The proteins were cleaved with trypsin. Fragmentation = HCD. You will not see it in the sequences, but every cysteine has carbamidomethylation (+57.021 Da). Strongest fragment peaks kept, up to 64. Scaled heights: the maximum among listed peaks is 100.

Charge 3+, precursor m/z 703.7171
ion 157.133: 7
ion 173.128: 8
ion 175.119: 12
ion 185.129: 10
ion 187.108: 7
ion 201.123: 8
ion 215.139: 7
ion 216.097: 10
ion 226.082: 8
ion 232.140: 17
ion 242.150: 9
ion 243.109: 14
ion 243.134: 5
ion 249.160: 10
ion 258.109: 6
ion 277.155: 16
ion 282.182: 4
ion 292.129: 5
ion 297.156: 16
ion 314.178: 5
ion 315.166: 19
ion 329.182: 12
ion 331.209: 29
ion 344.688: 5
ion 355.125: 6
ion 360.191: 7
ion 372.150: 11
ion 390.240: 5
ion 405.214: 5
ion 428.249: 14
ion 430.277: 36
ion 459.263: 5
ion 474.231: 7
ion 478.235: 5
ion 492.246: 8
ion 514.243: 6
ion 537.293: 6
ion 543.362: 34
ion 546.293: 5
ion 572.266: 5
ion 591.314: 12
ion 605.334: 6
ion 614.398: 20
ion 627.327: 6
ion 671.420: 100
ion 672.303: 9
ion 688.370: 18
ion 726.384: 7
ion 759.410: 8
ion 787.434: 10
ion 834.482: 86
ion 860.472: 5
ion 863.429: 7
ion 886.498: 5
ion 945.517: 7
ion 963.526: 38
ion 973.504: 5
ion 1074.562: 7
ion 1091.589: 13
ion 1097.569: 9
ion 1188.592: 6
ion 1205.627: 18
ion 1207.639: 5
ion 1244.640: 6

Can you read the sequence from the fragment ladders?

The precursor ion at m/z 703.7171 carries charge 3+, so its neutral mass is 2108.129 Da.

The y ions, taken from the C-terminus, build up from water plus a proton (19.018):
y1 175.119: +156.101 = R
y2 232.140: +57.021 = G
y3 331.209: +99.069 = V
y4 430.277: +99.068 = V
y5 543.362: +113.085 = L/I
y6 614.398: +71.036 = A
y7 671.420: +57.022 = G
y8 834.482: +163.062 = Y
y9 963.526: +129.044 = E
y10 1091.589: +128.063 = Q
y11 1205.627: +114.038 = N
From the last y ion to the whole peptide (MH+): 903.51 = a gap, not read here

The b-ion series, read from the N-terminus, with a start of 1.007 (one proton):
b2 187.108: +186.101 = a mass that would fit S + V
b3 315.166: +128.058 = Q
b4 428.249: +113.083 = L/I
b5 591.314: +163.065 = Y

Between the cleavages of b 591.314 and y 1205.627, by the precursor mass: 313.20 = a gap, not read here

These singly charged ions give only part of the sequence: {186.101}QLY{313.20}NQEYGALVVGR. Read L as L or I.

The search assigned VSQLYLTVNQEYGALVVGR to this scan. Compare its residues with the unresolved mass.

VS weighs 186.100, for the gap of 186.101.
LTV weighs 313.200, for the gap of 313.20.
The peptide's calculated mass is 2108.127 Da.

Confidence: 99%
Labelled peaks: internal AL-CO 157.133, internal TV-CO 173.128, y1 175.119, internal AL 185.129, b2 187.108, internal TV 201.123, internal LT 215.139, internal SQ 216.097, y2 232.140, internal QL 242.150, internal NQ 243.109, internal LY-CO 249.160, internal QE 258.109, internal LY 277.155, internal YGA 292.129, b3-H2O 297.156, b3 315.166, internal SQL 329.182, y3 331.209, internal NQE 372.150, internal LYL 390.240, internal QLY 405.214, b4 428.249, y4 430.277, internal SQLY 492.246, y10-H2O++ 537.293, y5 543.362, y10++ 546.293, b5 591.314, y6 614.398, y7 671.420, b7-H2O 787.434, y8 834.482, b8-H2O 886.498, y9-H2O 945.517, y9 963.526, y10-NH3 1074.562, y10 1091.589, y11-NH3 1188.592, y11 1205.627